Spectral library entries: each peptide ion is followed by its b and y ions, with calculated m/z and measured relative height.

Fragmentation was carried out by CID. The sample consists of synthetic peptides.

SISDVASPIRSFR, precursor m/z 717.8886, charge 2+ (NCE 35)
322.19 ... 20 <y2>
388.23 ... 30 <y6 2+>
403.18 ... 20 <b4>
409.22 ... 30 <y3>
431.75 ... 30 <y7 2+>
467.27 ... 50 <y8 2+>
502.25 ... 40 <b5>
516.80 ... 1000 <y9 2+>
565.32 ... 30 <y4>
573.29 ... 20 <b6>
574.31 ... 50 <y10 2+>
617.83 ... 70 <y11 2+>
660.32 ... 20 <b7>
674.37 ... 30 <y12 2+>
775.46 ... 30 <y6>
862.49 ... 40 <y7>
933.53 ... 30 <y8>
1026.56 ... 40 <b10>
1113.59 ... 10 <b11>
1260.66 ... 90 <b12>

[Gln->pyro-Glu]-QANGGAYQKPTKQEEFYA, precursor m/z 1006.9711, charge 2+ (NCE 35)
297.12 ... 40 <b3>
354.14 ... 150 <b4>
400.19 ... 20 <y3>
411.16 ... 720 <b5>
482.20 ... 870 <b6>
529.23 ... 20 <y4>
550.26 ... 20 <b11 2+>
556.77 ... 40 <y9 2+>
614.31 ... 30 <b12 2+>
645.26 ... 360 <b7>
658.27 ... 20 <y5>
678.34 ... 40 <b13 2+>
684.84 ... 20 <y11 2+>
742.86 ... 70 <b14 2+>
766.38 ... 70 <y12 2+>
773.32 ... 100 <b8>
786.33 ... 60 <y6>
801.89 ... 70 <y13 2+>
807.38 ... 240 <b15 2+>
830.40 ... 20 <y14 2+>
858.92 ... 210 <y15 2+>
880.92 ... 240 <b16 2+>
901.42 ... 20 <b9>
914.43 ... 180 <y7>
915.94 ... 90 <y16 2+>
951.46 ... 60 <y17 2+>
962.45 ... 450 <b17 2+>
998.47 ... 320 <b10>
1015.47 ... 20 <y8>
1099.52 ... 230 <b11>
1112.53 ... 1000 <y9>
1227.61 ... 270 <b12>
1240.62 ... 440 <y10>
1355.67 ... 140 <b13>
1368.68 ... 70 <y11>
1484.71 ... 160 <b14>
1531.74 ... 70 <y12>
1602.78 ... 20 <y13>
1613.76 ... 100 <b15>

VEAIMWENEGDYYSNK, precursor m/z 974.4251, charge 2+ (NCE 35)
300.16 ... 80 <b3>
348.19 ... 200 <y3>
413.24 ... 100 <b4>
511.25 ... 290 <y4>
544.28 ... 130 <b5>
545.23 ... 20 <y9 2+>
674.31 ... 260 <y5>
702.79 ... 70 <y11 2+>
730.36 ... 210 <b6>
768.31 ... 90 <y12 2+>
789.34 ... 130 <y6>
824.85 ... 130 <y13 2+>
846.36 ... 540 <y7>
859.40 ... 220 <b7>
860.37 ... 250 <y14 2+>
924.89 ... 30 <y15 2+>
1089.45 ... 700 <y9>
1102.49 ... 240 <b9>
1159.51 ... 50 <b10>
1218.49 ... 790 <y10>
1274.54 ... 150 <b11>
1404.57 ... 1000 <y11>
1437.60 ... 210 <b12>
1535.61 ... 670 <y12>
1600.66 ... 290 <b13>
1648.69 ... 80 <y13>
1687.69 ... 50 <b14>
1719.73 ... 30 <y14>
1801.74 ... 30 <b15>

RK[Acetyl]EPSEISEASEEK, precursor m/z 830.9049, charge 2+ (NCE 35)
276.16 ... 190 <y2>
327.21 ... 70 <b2>
405.20 ... 90 <y3>
441.74 ... 110 <b7 2+>
456.26 ... 580 <b3>
485.25 ... 40 <b8 2+>
492.23 ... 380 <y4>
549.77 ... 50 <b9 2+>
553.31 ... 20 <b4>
554.75 ... 40 <y10 2+>
563.27 ... 560 <y5>
585.29 ... 90 <b10 2+>
603.28 ... 20 <y11 2+>
628.81 ... 30 <b11 2+>
640.34 ... 130 <b5>
667.80 ... 10 <y12 2+>
692.31 ... 140 <y6>
693.33 ... 30 <b12 2+>
752.85 ... 80 <y13 2+>
757.85 ... 120 <b13 2+>
769.38 ... 770 <b6>
779.34 ... 490 <y7>
882.47 ... 810 <b7>
892.43 ... 320 <y8>
969.50 ... 330 <b8>
1021.47 ... 90 <y9>
1098.54 ... 1000 <b9>
1169.58 ... 700 <b10>
1205.55 ... 650 <y11>
1256.61 ... 260 <b11>
1334.60 ... 80 <y12>
1385.65 ... 900 <b12>
1504.70 ... 60 <y13>
1514.70 ... 630 <b13>

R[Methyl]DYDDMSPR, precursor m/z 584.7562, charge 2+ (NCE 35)
175.12 ... 10 <y1>
272.17 ... 60 <y2>
286.15 ... 60 <b2>
359.20 ... 20 <y3>
449.21 ... 20 <b3>
490.24 ... 1000 <y4>
564.24 ... 420 <b4>
605.27 ... 340 <y5>
679.27 ... 910 <b5>
720.30 ... 20 <y6>
810.31 ... 40 <b6>
883.36 ... 160 <y7>
897.34 ... 200 <b7>
994.39 ... 20 <b8>
998.39 ... 70 <y8>

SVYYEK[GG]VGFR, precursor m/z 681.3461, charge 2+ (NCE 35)
322.19 ... 170 <y2>
350.17 ... 90 <b3>
379.21 ... 390 <y3>
425.23 ... 10 <y6 2+>
478.28 ... 250 <y4>
506.76 ... 70 <y7 2+>
513.23 ... 30 <b4>
588.30 ... 1000 <y8 2+>
637.83 ... 10 <y9 2+>
642.28 ... 50 <b5>
720.42 ... 200 <y5>
849.46 ... 220 <y6>
884.41 ... 80 <b6>
983.48 ... 190 <b7>
1012.52 ... 250 <y7>
1040.50 ... 110 <b8>
1175.58 ... 110 <y8>
1187.57 ... 60 <b9>

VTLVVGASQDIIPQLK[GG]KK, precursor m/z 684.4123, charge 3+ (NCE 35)
201.12 ... 10 <b2>
314.21 ... 60 <b3>
413.28 ... 200 <b4>
428.27 ... 110 <y6 2+>
484.82 ... 70 <y7 2+>
512.34 ... 150 <b5>
541.36 ... 50 <y8 2+>
569.37 ... 40 <b6>
598.87 ... 40 <y9 2+>
630.43 ... 20 <y4>
640.40 ... 60 <b7>
662.90 ... 120 <y10 2+>
706.42 ... 240 <y11 2+>
727.43 ... 20 <b8>
741.94 ... 290 <y12 2+>
770.45 ... 1000 <y13 2+>
819.98 ... 900 <y14 2+>
855.54 ... 30 <y6>
869.51 ... 280 <y15 2+>
926.06 ... 230 <y16 2+>
968.63 ... 10 <y7>
976.58 ... 20 <y17 2+>
1196.74 ... 20 <y9>

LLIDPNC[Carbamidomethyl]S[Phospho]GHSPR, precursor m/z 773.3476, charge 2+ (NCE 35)
227.18 ... 120 <b2>
272.17 ... 140 <y2>
340.26 ... 40 <b3>
359.20 ... 190 <y3>
440.66 ... 20 <y7 2+>
455.29 ... 520 <b4>
496.26 ... 60 <y4>
546.21 ... 1000 <y9 2+>
553.28 ... 120 <y5>
603.72 ... 420 <y10 2+>
637.77 ... 40 <b11 2+>
660.26 ... 450 <y11 2+>
666.38 ... 80 <b6>
686.29 ... 120 <b12 2+>
720.28 ... 110 <y6>
826.41 ... 50 <b7>
880.31 ... 50 <y7>
993.41 ... 370 <b8>
994.36 ... 190 <y8>
1091.41 ... 800 <y9>
1187.49 ... 70 <b10>
1206.44 ... 90 <y10>
1274.52 ... 40 <b11>
1319.52 ... 30 <y11>
1371.58 ... 30 <b12>